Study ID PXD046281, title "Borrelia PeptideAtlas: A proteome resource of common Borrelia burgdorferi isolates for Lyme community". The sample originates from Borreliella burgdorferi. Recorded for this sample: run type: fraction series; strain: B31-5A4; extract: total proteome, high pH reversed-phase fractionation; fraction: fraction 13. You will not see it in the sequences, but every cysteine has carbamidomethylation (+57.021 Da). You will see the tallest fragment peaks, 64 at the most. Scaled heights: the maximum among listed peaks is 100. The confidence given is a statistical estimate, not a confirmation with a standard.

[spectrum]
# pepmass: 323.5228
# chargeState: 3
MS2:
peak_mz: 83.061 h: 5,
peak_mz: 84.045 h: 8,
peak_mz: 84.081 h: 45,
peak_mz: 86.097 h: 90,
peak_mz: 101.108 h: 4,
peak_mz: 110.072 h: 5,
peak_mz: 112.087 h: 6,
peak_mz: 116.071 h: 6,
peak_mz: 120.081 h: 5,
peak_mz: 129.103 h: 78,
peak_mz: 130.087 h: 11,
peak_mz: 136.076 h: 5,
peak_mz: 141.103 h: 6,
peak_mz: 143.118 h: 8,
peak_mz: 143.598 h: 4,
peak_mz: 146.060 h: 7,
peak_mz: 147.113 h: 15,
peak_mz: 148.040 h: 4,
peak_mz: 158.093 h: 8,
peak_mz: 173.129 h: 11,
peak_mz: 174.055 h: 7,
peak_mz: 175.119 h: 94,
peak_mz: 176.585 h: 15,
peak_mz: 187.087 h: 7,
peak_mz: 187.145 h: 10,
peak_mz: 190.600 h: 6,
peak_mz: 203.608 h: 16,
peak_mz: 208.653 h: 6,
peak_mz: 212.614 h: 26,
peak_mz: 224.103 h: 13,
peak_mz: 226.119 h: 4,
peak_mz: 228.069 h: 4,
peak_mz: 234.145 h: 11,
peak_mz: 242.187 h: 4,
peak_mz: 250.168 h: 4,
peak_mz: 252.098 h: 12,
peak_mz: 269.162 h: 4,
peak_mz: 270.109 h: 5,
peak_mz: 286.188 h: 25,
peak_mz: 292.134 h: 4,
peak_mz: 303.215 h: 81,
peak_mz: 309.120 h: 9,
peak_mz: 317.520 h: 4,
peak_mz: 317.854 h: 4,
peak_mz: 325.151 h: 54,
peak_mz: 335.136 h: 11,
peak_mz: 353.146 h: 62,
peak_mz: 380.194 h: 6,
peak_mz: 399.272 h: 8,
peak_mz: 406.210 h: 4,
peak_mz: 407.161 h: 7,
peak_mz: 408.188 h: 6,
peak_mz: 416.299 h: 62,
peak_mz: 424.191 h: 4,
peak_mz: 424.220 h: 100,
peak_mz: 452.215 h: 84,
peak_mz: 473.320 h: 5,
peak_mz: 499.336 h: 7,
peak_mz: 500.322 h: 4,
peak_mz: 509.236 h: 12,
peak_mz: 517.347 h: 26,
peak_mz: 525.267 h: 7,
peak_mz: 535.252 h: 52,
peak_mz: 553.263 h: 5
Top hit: [+42.0106]-YFLSLKR (probable)
Modifications: acetylation on the N-terminus; Elemental formula: C47H73N11O11; Monoisotopic mass: 967.5491 Da; Precursor mass error: -2.6 ppm; Bonds covered: 4 of 6
What each peak is:
175.119,y1
303.215,y2
416.299,y3
208.653,y3^2
353.146,b2
553.263,b4
158.093,y1-NH3
286.188,y2-NH3
143.598,y2-NH3^2
399.272,y3-NH3
335.136,b2-H2O
535.252,b4-H2O
325.151,a2
525.267,a4
317.520,precursor-H2O^3
242.187,internal LK
84.081,imm. K-NH3
86.097,imm. L/I
101.108,imm. K
112.087,imm. R-NH3
120.081,imm. F
136.076,imm. Y
317.854,precursor-H2O^3 isotope